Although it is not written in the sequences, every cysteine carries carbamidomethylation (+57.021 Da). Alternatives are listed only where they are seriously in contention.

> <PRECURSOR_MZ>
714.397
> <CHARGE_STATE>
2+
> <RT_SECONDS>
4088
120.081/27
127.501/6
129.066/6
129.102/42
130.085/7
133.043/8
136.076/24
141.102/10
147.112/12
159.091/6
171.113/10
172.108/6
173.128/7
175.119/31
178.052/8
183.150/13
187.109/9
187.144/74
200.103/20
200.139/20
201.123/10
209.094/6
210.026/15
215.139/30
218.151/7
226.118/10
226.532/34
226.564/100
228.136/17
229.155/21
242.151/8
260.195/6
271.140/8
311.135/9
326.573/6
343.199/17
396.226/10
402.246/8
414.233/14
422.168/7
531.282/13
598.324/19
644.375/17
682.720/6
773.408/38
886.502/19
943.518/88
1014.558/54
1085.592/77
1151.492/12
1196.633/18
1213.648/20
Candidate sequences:
#1 TLQAAGLEIENIR | 99%
Mods: none
Calculated monoisotopic mass: 1426.7780 Da
Explained intensity: 60%
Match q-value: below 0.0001
From protein: Small ribosomal subunit protein uS11 (rpsK, H9UD71)
Residues: 99-111
Neutral mass: 1426.779 Da
Ion assignments:
- y8, 943.52
- y10, 1085.59
- a2, 187.14
- y9, 1014.56
- y6, 773.41
- y1, 175.12
- b2, 215.14
- y11, 1213.65
- internal QA, 200.10
- internal NI-28, 200.14
- y11-18^2, 598.32
- y7, 886.50
- y11-17, 1196.63
- internal NI, 228.14
- b3, 343.20
- y5, 644.38
- b4, 414.23
- y4, 531.28
- internal GL, 171.11
- b4-18, 396.23
- internal QAA, 271.14
- y3, 402.25
- internal LQ, 242.15
- internal QA-28, 172.11
- internal AG, 129.07

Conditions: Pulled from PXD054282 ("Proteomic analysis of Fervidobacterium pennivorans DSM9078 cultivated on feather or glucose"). Taxon: Fervidobacterium pennivorans DSM 9078. The sample: strain: DSM 9078; genome: CP003260. Protease: trypsin. The mass spectrometer was Orbitrap Exploris 480.